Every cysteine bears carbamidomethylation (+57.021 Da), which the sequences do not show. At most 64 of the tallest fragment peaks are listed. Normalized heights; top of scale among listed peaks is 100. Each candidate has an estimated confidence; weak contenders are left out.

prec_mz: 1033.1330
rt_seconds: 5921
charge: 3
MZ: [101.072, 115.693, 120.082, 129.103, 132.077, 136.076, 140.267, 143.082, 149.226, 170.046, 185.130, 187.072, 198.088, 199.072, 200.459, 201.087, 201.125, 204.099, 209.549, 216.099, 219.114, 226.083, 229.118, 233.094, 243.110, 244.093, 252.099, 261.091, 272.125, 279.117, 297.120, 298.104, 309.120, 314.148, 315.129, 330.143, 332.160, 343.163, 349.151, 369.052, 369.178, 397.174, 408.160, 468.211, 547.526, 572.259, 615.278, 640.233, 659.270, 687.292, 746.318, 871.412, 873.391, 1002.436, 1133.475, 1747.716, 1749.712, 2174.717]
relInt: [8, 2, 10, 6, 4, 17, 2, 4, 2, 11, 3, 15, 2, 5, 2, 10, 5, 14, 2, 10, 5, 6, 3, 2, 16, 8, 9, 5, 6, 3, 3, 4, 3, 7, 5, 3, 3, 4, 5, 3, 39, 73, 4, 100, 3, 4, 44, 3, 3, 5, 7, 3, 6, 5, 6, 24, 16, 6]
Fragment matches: {"468.211": "b5+", "397.174": "b4+", "615.278": "b6+", "369.178": "a4+", "136.076": "immonium Y", "243.110": "int NQ", "187.072": "y2-NH3+", "204.099": "y2+", "216.099": "int QS", "201.087": "int EA", "120.082": "immonium F", "101.072": "immonium Q", "244.093": "int QD", "314.148": "y3-H2O+", "272.125": "int AAE", "315.129": "y3-NH3+", "349.151": "int AYN", "199.072": "a2+", "219.114": "int AF", "201.125": "int DI-CO", "343.163": "int AAEA", "298.104": "b3+", "143.082": "int AA", "185.130": "int IA", "330.143": "int NQS", "332.160": "y3+", "229.118": "int DI", "198.088": "int QS-H2O"}
Call: (-17.03)-QDAVAFM(+15.99)EAVKEDAQDIAAEAAYNQSQNA
Confidence in the match: highly likely, 90%
Other candidates: n/a
Monoisotopic mass: 3096.3618 Da
Matched intensity: 72%
Bond coverage: 6 of 28
Measured neutral mass: 3096.377 Da
Residues the ladder does not order: Q1-A3, M7-S26, N28-A29

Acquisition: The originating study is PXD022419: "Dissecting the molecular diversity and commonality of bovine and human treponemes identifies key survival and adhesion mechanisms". The sample: organism: Treponema sp. T19; material: cell pellet. Digestion: trypsin. Mass spectrometer: Q Exactive.